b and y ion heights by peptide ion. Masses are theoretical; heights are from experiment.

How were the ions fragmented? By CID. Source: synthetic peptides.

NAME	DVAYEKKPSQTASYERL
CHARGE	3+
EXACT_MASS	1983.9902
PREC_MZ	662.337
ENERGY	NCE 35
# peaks
885.955, 1.000 y15^2+
850.436, 0.743 y14^2+
768.904, 0.446 y13^2+
704.383, 0.419 y12^2+
624.317, 0.338 b11^2+
738.378, 0.257 y6
839.426, 0.230 y7
667.341, 0.216 y5
1151.569, 0.216 y10
215.103, 0.135 b2
286.140, 0.135 b3
640.336, 0.122 y11^2+
580.309, 0.108 y4
576.288, 0.068 y10^2+
834.436, 0.068 b7
578.246, 0.054 b5
288.203, 0.041 y2
449.203, 0.041 b4
849.404, 0.041 b15^2+
417.246, 0.027 y3
703.352, 0.027 b13^2+
967.484, 0.027 y8
1054.516, 0.027 y9
1279.664, 0.014 y11

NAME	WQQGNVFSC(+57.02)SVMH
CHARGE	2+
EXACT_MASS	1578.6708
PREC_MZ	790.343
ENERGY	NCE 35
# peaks
867.349, 1.000 y7
1265.540, 0.550 y11
720.280, 0.540 y6
1137.482, 0.470 y10
633.248, 0.340 y5
713.337, 0.290 b6
315.145, 0.250 b2
966.417, 0.240 y8
697.303, 0.220 y12^2+
1424.609, 0.130 b12
443.204, 0.120 b3
860.405, 0.120 b7
1080.460, 0.110 y9
473.218, 0.090 y4
287.117, 0.070 y2
614.268, 0.060 b5
569.244, 0.050 y10^2+
386.186, 0.040 y3
947.437, 0.040 b8
1293.568, 0.040 b11
500.225, 0.030 b4
1107.468, 0.030 b9
1194.500, 0.030 b10
483.712, 0.020 y8^2+
540.734, 0.020 y9^2+

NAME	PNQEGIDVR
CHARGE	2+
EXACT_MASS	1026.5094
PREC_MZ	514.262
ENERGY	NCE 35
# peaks
274.187, 1.000 y2
754.337, 0.830 b7
559.320, 0.250 y5
816.421, 0.220 y7
688.362, 0.210 y6
469.204, 0.120 b4
212.103, 0.110 b2
389.214, 0.110 y3
340.162, 0.090 b3
930.464, 0.070 y8
175.119, 0.050 y1
639.310, 0.050 b6
465.736, 0.040 y8^2+
502.298, 0.030 y4
526.226, 0.010 b5
853.405, 0.010 b8

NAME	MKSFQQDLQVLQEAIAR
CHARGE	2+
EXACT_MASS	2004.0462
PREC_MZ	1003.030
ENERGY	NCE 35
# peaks
937.510, 1.000 y16^2+
1140.674, 0.691 y10
800.462, 0.600 y7
1255.700, 0.563 y11
1383.759, 0.527 y12
899.531, 0.509 y8
1027.589, 0.455 y9
865.387, 0.364 b7
1205.598, 0.327 b10
1745.918, 0.309 y15
687.378, 0.291 y6
978.471, 0.255 b8
1318.682, 0.218 b11
1511.818, 0.218 y13
1658.886, 0.182 y14
873.463, 0.164 y15^2+
1106.530, 0.164 b9
880.456, 0.146 b15^2+
1575.784, 0.146 b13
559.320, 0.127 y5
1830.942, 0.127 b16
430.277, 0.109 y4
622.302, 0.109 b5
750.360, 0.109 b6
823.914, 0.091 b14^2+
915.975, 0.091 b16^2+
1446.741, 0.091 b12
1759.905, 0.091 b15
553.769, 0.073 b9^2+
628.354, 0.073 y11^2+
829.947, 0.073 y14^2+
1646.821, 0.073 b14
347.175, 0.036 b3
359.240, 0.036 y3
494.243, 0.036 b4
514.298, 0.036 y9^2+
692.383, 0.036 y12^2+
723.874, 0.036 b12^2+
756.412, 0.036 y13^2+
788.395, 0.036 b13^2+
603.303, 0.018 b10^2+

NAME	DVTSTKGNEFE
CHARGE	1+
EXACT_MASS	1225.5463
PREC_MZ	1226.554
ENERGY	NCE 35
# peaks
932.432, 1.000 b9
1111.527, 0.990 y10
1012.458, 0.780 y9
723.331, 0.720 y6
1079.500, 0.720 b10
911.411, 0.690 y8
824.378, 0.490 y7
803.389, 0.450 b8
689.346, 0.250 b7
632.325, 0.090 b6
504.230, 0.070 b5
403.182, 0.030 b4
595.236, 0.030 y5

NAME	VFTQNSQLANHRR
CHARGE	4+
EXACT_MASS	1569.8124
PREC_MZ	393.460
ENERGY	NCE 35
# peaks
442.232, 1.000 y11^3+
383.725, 0.784 y6^2+
447.754, 0.784 y7^2+
491.270, 0.459 y8^2+
327.183, 0.270 y5^2+
327.849, 0.270 y8^3+
247.144, 0.216 b2
548.292, 0.108 y9^2+
590.293, 0.108 b5
365.864, 0.081 y9^3+
348.192, 0.054 b3
476.250, 0.054 b4
256.153, 0.027 y6^3+
298.839, 0.027 y7^3+
408.550, 0.027 y10^3+

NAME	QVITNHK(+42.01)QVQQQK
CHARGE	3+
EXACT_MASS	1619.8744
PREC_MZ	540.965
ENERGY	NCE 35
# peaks
640.839, 1.000 y10^2+
697.381, 0.960 y11^2+
590.315, 0.500 y9^2+
531.289, 0.400 y4
464.764, 0.290 y7^2+
630.357, 0.200 y5
758.416, 0.190 y6
533.294, 0.140 y8^2+
432.240, 0.060 b7^2+
928.521, 0.060 y7
228.134, 0.050 b2
403.230, 0.050 y3
737.892, 0.040 b12^2+
496.270, 0.030 b8^2+
609.833, 0.030 b10^2+
673.862, 0.030 b11^2+
693.368, 0.030 b6
746.915, 0.030 y12^2+
275.171, 0.020 y2
315.682, 0.020 y5^2+
341.218, 0.020 b3
347.188, 0.020 b6^2+
266.148, 0.010 y4^2+
863.473, 0.010 b7

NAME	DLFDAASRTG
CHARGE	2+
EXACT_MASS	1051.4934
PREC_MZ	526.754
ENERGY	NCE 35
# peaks
489.238, 1.000 b9^2+
876.421, 0.730 b8
491.214, 0.480 b4
562.251, 0.390 b5
420.220, 0.370 y4
677.321, 0.350 y7
438.714, 0.320 b8^2+
412.698, 0.310 y8^2+
824.390, 0.300 y8
633.288, 0.260 b6
177.087, 0.180 y2
229.118, 0.140 b2
376.187, 0.140 b3
333.188, 0.130 y3
720.320, 0.130 b7
469.241, 0.040 y9^2+
339.164, 0.010 y7^2+

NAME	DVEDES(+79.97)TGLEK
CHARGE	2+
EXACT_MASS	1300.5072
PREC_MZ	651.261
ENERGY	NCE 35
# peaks
544.213, 1.000 y9^2+
593.747, 0.950 y10^2+
547.309, 0.680 y5
1087.419, 0.590 y9
958.377, 0.500 y8
588.215, 0.470 b5
714.307, 0.430 y6
215.103, 0.350 b2
446.261, 0.340 y4
344.145, 0.210 b3
276.155, 0.160 y2
459.172, 0.150 b4
389.239, 0.110 y3
843.350, 0.100 y7
913.282, 0.100 b8
1155.409, 0.100 b10
1026.366, 0.090 b9
755.213, 0.040 b6
856.261, 0.030 b7
479.692, 0.020 y8^2+

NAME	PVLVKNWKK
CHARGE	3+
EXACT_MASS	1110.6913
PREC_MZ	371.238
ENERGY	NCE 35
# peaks
458.292, 1.000 y7^2+
507.827, 0.505 y8^2+
483.300, 0.187 b8^2+
197.128, 0.154 b2
147.113, 0.099 y1
352.216, 0.099 y5^2+
575.330, 0.099 y4
288.169, 0.088 y4^2+
310.213, 0.088 b3
401.750, 0.088 y6^2+
409.281, 0.077 b4
461.287, 0.055 y3
537.376, 0.055 b5
703.425, 0.044 y5
326.213, 0.033 b6^2+
269.192, 0.022 b5^2+
275.208, 0.011 y2

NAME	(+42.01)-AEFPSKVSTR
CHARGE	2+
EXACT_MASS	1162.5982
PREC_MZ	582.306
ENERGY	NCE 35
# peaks
774.447, 1.000 y7
461.261, 0.640 y8^2+
387.727, 0.360 y7^2+
462.267, 0.180 y4
677.394, 0.150 y6
243.098, 0.130 b2
525.783, 0.120 y9^2+
363.199, 0.090 y3
921.515, 0.090 y8
574.251, 0.070 b5
590.362, 0.060 y5
390.166, 0.050 b3
801.414, 0.030 b7
339.201, 0.020 y6^2+
175.119, 0.010 y1
276.167, 0.010 y2
487.219, 0.010 b4
989.494, 0.010 b9

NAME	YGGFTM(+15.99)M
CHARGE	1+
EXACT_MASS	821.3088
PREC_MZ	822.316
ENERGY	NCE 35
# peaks
673.265, 1.000 b6
398.141, 0.750 y3
526.230, 0.425 b5
602.231, 0.312 y5
297.094, 0.238 y2
545.210, 0.150 y4
659.253, 0.112 y6
425.182, 0.088 b4
278.114, 0.038 b3

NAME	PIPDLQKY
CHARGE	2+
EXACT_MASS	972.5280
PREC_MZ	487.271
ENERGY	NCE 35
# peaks
763.398, 1.000 y6
211.144, 0.240 b2
382.203, 0.140 y6^2+
182.081, 0.040 y1
664.366, 0.040 b6
792.461, 0.040 b7
551.319, 0.030 y4
310.176, 0.010 y2
396.734, 0.010 b7^2+
423.224, 0.010 b4